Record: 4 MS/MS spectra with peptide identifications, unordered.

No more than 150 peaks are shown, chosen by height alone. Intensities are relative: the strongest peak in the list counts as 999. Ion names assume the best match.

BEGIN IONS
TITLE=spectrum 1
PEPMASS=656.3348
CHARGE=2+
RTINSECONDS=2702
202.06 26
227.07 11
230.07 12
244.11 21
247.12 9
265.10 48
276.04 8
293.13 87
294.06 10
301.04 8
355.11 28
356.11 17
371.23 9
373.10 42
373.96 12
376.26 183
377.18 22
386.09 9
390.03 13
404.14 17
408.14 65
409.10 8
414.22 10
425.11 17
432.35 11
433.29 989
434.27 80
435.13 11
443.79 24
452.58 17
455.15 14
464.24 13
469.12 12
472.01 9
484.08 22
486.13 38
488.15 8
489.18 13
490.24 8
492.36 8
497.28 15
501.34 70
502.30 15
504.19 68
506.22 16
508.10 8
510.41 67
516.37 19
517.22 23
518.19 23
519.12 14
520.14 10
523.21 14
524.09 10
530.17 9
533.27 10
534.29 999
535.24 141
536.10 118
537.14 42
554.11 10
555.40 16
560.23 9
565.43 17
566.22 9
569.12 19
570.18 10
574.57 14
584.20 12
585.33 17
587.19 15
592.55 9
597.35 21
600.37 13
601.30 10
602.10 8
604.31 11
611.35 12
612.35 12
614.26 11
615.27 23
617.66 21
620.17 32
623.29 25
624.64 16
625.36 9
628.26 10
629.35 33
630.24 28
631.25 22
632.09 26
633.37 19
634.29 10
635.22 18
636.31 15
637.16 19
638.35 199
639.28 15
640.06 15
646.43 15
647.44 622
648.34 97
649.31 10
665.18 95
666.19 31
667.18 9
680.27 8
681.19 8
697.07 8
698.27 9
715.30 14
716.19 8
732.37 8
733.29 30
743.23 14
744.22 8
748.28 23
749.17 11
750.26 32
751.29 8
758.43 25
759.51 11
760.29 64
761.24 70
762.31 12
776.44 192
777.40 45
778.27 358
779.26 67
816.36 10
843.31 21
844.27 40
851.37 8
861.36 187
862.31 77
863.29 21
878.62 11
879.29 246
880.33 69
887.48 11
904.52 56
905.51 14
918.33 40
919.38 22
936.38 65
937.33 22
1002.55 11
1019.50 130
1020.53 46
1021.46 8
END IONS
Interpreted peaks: 265.10 is a2, 293.13 is b2, 376.26 is y1, 377.18 is y1 iso1, 408.14 is b3, 409.10 is b3 iso1, 433.29 is y2, 434.27 is y2 iso1, 534.29 is y3, 535.24 is y3 iso1, 629.35 is y4-H2O, 665.18 is b5, 666.19 is b5 iso1, 750.26 is a6, 758.43 is y5-H2O, 759.51 is y5-H2O iso1, 760.29 is b6-H2O, 761.24 is b6-NH3, 762.31 is b6-NH3 iso1, 776.44 is y5, 777.40 is y5 iso1, 778.27 is b6, 779.26 is b6 iso1, 861.36 is b7-H2O, 879.29 is b7, 880.33 is b7 iso1, 904.52 is y6, 905.51 is y6 iso1, 918.33 is b8-H2O, 936.38 is b8, 937.33 is b8 iso1, 1019.50 is y7, 1020.53 is y7 iso1
Sequence: YEDQELTGK(+229.16)
Assignment confidence: almost certain
Could also be: -
Bond coverage: 7 of 8 | Organism: Homo sapiens | Observed mass: 1310.655 Da

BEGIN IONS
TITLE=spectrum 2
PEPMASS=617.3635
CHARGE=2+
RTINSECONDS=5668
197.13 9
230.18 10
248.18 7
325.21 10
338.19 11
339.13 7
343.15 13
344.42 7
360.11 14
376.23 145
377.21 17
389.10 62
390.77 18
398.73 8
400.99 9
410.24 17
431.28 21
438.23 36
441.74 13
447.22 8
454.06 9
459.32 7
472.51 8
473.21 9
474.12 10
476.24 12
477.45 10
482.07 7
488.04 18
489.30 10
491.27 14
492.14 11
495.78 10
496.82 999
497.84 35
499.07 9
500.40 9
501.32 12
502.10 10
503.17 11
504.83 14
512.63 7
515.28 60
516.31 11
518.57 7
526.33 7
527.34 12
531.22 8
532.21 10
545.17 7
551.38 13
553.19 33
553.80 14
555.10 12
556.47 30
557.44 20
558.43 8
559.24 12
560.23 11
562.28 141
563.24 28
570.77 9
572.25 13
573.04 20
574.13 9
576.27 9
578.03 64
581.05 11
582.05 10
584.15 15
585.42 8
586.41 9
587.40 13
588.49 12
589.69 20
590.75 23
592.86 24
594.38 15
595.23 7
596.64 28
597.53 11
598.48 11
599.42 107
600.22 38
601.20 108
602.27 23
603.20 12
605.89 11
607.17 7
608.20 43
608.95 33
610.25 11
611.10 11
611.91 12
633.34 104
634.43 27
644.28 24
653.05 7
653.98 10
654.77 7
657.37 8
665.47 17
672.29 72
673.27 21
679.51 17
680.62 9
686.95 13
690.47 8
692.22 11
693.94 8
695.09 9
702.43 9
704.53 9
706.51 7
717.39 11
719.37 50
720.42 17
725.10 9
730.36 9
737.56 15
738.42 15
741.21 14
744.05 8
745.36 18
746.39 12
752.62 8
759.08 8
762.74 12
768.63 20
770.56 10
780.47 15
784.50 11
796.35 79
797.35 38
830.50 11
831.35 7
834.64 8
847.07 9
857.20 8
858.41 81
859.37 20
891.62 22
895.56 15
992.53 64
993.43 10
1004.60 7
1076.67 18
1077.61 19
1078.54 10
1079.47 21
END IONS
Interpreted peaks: 376.23 is y1, 377.21 is y1 iso1, 438.23 is b5, 496.82 is y6++, 553.19 is y7++, 562.28 is y2, 563.24 is y2 iso1, 601.20 is b6, 602.27 is b6 iso1, 633.34 is y3, 634.43 is y3 iso1, 644.28 is a7, 672.29 is b7, 673.27 is b7 iso1, 796.35 is y4, 797.35 is y4 iso1, 858.41 is b8, 859.37 is b8 iso1, 992.53 is y6, 993.43 is y6 iso1
Sequence: AGIPVYAWK(+229.16)
Assignment confidence: almost certain
Could also be: -
Bond coverage: 6 of 8 | Organism: Homo sapiens | Observed mass: 1232.712 Da

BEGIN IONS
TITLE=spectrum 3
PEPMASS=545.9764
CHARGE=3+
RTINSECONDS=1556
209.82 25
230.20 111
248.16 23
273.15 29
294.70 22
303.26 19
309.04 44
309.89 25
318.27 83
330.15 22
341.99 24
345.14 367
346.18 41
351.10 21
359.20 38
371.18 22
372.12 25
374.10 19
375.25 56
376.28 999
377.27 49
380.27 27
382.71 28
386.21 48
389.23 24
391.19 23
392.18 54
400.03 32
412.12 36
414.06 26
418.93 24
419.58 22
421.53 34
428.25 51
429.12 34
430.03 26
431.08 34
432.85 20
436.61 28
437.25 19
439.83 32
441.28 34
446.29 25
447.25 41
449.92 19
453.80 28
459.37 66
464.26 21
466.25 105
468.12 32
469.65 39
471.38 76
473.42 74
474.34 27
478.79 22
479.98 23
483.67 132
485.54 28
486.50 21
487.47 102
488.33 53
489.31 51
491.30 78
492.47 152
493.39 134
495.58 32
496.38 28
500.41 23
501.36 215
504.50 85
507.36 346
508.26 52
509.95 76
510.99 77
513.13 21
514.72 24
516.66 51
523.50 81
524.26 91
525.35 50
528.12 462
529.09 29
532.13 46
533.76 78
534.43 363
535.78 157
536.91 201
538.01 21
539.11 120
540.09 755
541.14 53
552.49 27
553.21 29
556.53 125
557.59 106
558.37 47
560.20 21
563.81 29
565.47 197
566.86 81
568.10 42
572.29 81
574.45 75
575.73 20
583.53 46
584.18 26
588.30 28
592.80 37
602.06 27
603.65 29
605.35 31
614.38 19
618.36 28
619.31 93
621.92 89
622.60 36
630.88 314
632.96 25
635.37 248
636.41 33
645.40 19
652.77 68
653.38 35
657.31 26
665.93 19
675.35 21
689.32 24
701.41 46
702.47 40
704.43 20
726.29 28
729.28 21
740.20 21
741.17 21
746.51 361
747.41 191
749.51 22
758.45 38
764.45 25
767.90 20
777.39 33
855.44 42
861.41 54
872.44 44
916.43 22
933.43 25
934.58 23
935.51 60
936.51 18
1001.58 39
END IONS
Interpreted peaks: 318.27 is y3++, 376.28 is y1, 377.27 is y1 iso1, 471.38 is b2, 492.47 is b7-H2O++, 501.36 is b7++, 507.36 is y2, 508.26 is y2 iso1, 540.09 is precursor-H2O+++, 556.53 is b8-H2O++, 565.47 is b8++, 572.29 is b3, 621.92 is b9-H2O++, 630.88 is b9++, 635.37 is y3, 636.41 is y3 iso1, 701.41 is b4, 758.45 is b5, 764.45 is y4, 872.44 is b6, 935.51 is y6, 936.51 is y6 iso1, 1001.58 is b7
Sequence: LK(+229.16)TEGNEQMK(+229.16)
Assignment confidence: almost certain
Could also be: -
Bond coverage: 8 of 9 | Organism: Homo sapiens | Observed mass: 1634.907 Da

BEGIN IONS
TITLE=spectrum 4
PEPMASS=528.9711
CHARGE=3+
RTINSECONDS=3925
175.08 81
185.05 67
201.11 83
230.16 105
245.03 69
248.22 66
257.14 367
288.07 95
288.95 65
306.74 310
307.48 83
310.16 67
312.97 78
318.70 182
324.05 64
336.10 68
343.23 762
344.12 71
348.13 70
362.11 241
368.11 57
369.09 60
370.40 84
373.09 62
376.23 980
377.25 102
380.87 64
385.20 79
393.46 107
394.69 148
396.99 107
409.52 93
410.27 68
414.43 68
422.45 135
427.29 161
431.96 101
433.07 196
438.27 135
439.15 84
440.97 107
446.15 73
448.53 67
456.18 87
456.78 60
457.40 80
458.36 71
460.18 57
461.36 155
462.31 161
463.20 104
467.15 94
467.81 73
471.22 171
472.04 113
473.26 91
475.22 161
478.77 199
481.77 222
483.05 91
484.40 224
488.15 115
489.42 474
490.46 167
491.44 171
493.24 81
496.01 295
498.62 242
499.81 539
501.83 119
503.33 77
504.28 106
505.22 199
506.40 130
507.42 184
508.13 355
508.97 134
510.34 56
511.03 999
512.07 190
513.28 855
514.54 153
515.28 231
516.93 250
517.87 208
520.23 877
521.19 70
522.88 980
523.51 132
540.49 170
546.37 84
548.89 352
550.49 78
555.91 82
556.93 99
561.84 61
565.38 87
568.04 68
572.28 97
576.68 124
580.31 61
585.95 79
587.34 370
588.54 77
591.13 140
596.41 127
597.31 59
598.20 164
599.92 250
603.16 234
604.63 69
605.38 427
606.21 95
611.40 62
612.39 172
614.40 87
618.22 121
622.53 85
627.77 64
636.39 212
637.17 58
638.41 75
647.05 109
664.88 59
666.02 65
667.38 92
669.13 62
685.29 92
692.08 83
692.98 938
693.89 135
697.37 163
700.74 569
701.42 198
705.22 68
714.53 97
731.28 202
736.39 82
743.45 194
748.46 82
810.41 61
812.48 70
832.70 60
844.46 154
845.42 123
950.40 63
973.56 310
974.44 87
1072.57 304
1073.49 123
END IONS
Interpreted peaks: 201.11 is b2, 230.16 is a3, 376.23 is y1, 377.25 is y1 iso1, 475.22 is b10++, 481.77 is y7++, 489.42 is y2, 490.46 is y2 iso1, 522.88 is precursor-H2O+++, 548.89 is b11++, 550.49 is y8++, 599.92 is y9++, 605.38 is b12++, 636.39 is y3, 692.98 is y11++, 736.39 is b7, 743.45 is y12++
Sequence: VTGEVHIGGVM(+15.99)LK(+229.16)
Assignment confidence: almost certain
Could also be: -
Bond coverage: 9 of 12 | Organism: Homo sapiens | Observed mass: 1583.891 Da

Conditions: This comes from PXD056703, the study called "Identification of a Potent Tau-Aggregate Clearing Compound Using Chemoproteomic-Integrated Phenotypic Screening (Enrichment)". Sample: Homo sapiens. Conditions of this sample: strain: SH-SY5Y; material: cell lysate; extract: streptavidin enrichment of probe-labelled proteins. Proteins were subjected to digestion with trypsin. Acquisition details: instrument Orbitrap Fusion Lumos, fragmentation CID. Fragments were measured at unit resolution, so match them within 0.5 m/z.